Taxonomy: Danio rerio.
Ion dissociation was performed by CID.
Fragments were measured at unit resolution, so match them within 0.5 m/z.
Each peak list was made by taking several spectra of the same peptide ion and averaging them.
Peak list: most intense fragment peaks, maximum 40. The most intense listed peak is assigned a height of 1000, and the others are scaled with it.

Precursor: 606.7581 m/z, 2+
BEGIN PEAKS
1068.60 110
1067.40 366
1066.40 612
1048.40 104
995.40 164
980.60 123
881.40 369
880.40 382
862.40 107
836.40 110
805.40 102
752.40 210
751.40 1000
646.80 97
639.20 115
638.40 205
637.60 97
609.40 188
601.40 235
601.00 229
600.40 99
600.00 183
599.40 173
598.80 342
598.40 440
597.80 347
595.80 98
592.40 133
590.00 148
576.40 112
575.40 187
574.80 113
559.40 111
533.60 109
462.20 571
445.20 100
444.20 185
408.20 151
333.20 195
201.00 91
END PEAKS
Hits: {"FLM[Oxidation]DDLEDAQ": 0.99}
Molecular formula: C51H77N11O21S | Bond coverage: 6 of 9 | Stretches of unproven order: F1-M3
Peak assignments:
BEGIN PEAKS
1068.60 110 (n/a)
1067.40 366 (b9 iso1)
1066.40 612 (b9)
1048.40 104 (y9-NH3 or b9-H2O)
995.40 164 (b8)
980.60 123 (n/a)
881.40 369 (n/a)
880.40 382 (b7)
862.40 107 (b7-H2O)
836.40 110 (n/a)
805.40 102 (y7)
752.40 210 (b6 iso1)
751.40 1000 (b6)
646.80 97 (n/a)
639.20 115 (n/a)
638.40 205 (b5)
637.60 97 (n/a)
609.40 188 (n/a)
601.40 235 (n/a)
601.00 229 (n/a)
600.40 99 (n/a)
600.00 183 (n/a)
599.40 173 (n/a)
598.80 342 (n/a)
598.40 440 (n/a)
597.80 347 (precursor-H2O++)
595.80 98 (n/a)
592.40 133 (n/a)
590.00 148 (n/a)
576.40 112 (n/a)
575.40 187 (y5)
574.80 113 (n/a)
559.40 111 (n/a)
533.60 109 (n/a)
462.20 571 (y4)
445.20 100 (n/a)
444.20 185 (y4-H2O)
408.20 151 (b3)
333.20 195 (y3)
201.00 91 (n/a)
END PEAKS